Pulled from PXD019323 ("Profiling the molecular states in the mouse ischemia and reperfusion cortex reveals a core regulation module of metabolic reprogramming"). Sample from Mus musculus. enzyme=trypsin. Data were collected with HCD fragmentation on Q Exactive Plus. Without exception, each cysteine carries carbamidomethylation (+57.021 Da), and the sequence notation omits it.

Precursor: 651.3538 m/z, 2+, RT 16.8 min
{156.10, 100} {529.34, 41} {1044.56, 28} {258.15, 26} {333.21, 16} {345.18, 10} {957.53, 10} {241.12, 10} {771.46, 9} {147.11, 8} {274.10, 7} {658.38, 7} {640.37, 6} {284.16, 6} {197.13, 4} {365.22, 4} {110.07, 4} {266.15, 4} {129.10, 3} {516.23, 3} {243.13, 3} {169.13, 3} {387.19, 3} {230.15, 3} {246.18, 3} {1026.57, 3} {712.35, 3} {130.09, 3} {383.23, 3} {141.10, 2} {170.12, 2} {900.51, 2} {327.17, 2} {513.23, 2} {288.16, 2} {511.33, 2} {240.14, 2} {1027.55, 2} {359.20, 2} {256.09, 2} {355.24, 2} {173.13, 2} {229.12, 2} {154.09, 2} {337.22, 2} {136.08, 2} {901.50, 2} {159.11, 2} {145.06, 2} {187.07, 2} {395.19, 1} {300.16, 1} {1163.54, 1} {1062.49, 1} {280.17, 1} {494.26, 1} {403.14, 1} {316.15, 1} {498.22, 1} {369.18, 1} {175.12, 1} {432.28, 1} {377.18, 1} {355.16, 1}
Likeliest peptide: GK[Lactyl]SGEIEPVSVK - 0.90
Formula: C56H96N14O21
Share of listed intensity explained: 61%
Cleavages seen: 10 of 11
Neutral mass: 1300.693 Da
Marked peaks: y(1)-H2O (129.10), y(1)-NH3 (130.09), int(SG) (145.06), y(1) (147.11), int(PV-CO) (169.13), int(GE) (187.07), int(PV) (197.13), a(2) (230.15), b(2)-H2O (240.14), b(2)-NH3 (241.12), int(EI) (243.13), y(2) (246.18), int(SGE-H2O) (256.09), b(2) (258.15), int(PVS-H2O) (266.15), int(SGE) (274.10), int(PVS) (284.16), int(K[Lactyl]S) (288.16), int(GEI) (300.16), b(3)-H2O (327.17), y(3) (333.21), b(3) (345.18), int(PVSV) (383.23), b(7)++ (387.19), y(4) (432.28), y(5)-H2O (511.33), b(5)-H2O (513.23), y(5) (529.34), y(6)-H2O (640.37), y(6) (658.38), y(7) (771.46), y(8) (900.51), y(9) (957.53), y(10) (1044.56)